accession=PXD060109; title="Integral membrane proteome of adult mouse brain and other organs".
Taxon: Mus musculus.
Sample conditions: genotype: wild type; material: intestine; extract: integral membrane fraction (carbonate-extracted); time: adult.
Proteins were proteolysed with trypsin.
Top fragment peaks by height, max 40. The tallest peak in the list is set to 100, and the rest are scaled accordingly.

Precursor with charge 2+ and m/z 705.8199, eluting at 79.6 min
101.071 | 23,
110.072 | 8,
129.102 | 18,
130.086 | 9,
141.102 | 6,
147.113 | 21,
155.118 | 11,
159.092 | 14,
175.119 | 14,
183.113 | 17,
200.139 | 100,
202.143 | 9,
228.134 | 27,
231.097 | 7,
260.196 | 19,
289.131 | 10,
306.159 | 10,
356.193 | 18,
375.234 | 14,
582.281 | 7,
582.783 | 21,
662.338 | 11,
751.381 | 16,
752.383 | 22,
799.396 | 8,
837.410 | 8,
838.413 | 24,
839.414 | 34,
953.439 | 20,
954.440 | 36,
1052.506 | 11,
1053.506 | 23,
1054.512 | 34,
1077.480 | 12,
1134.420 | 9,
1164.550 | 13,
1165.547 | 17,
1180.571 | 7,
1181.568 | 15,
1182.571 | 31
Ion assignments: immonium H = 110.072 | y(1)-H2O = 129.102 | y(1)-NH3 = 130.086 | y(1) = 147.113 | immonium W = 159.092 | y(2) = 260.196 | a(2) = 306.159 | y(6) = 662.338 | y(7) = 799.396 | y(9) = 1077.480
Leading candidate: WFDYHTGEDIK
Assignment confidence: 0.99
Modified residues: none
Chemical formula: C66H87N15O20
Calculated monoisotopic mass: 1409.6252 Da
Error: +0.0 ppm
Matched intensity: 18%
Bonds covered: 5 of 10
Source protein: Sucrase-isomaltase, intestinal (Sis, F8VQM5)
Protein positions: 1647-1657
Precursor neutral mass: 1409.625 Da
Residues the ladder does not order: W1-F2, D3-Y4, T6-D9